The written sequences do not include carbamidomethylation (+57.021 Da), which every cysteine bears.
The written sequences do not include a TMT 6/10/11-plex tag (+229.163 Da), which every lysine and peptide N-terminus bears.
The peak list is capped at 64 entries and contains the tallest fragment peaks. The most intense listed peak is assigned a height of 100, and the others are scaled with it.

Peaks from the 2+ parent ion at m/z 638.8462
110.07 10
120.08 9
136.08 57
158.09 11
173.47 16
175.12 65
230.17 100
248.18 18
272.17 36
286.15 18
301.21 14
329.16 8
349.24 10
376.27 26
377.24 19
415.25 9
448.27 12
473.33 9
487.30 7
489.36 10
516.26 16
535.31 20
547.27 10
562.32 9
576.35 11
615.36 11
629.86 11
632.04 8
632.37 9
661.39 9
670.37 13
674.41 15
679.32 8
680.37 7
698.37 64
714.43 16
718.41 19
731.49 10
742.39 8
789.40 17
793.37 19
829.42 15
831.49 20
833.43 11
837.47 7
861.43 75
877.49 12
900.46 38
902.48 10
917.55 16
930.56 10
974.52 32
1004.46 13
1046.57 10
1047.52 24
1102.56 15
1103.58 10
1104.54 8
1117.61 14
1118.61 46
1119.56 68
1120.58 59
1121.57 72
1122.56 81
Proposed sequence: FASYYLQR (confident)
PTMs: only the fixed ones
Calculated mass: 1275.6815 Da
Bond coverage: 7 of 7
Measured neutral mass: 1275.678 Da
Peak annotations: 120.08 imm. F | 136.08 imm. Y | 158.09 y1-NH3 | 175.12 y1 | 230.17 whole tag | 286.15 y2-NH3 | 349.24 a1 | 377.24 b1 | 448.27 b2 | 535.31 b3 | 670.37 a4 | 698.37 b4 | 742.39 y5 | 829.42 y6 | 833.43 a5 | 861.43 b5 | 900.46 y7 | 974.52 b6

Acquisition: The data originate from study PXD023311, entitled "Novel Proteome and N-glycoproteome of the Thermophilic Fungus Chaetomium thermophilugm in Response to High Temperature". In terms of species, the sample is from Thermochaetoides thermophila. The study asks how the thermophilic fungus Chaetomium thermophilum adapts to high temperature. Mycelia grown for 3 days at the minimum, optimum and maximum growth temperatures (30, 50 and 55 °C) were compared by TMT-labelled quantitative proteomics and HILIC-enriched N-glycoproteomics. Sample details: strain: CGMCC 3.17990; material: mycelium; medium: CCM medium; time: 3 days growth; temperature: 30, 50 and 55 °C mixed in one TMT set; fraction: 17. Protease for the digest: trypsin. Mass spectrometer Q Exactive Plus, fragmentation HCD.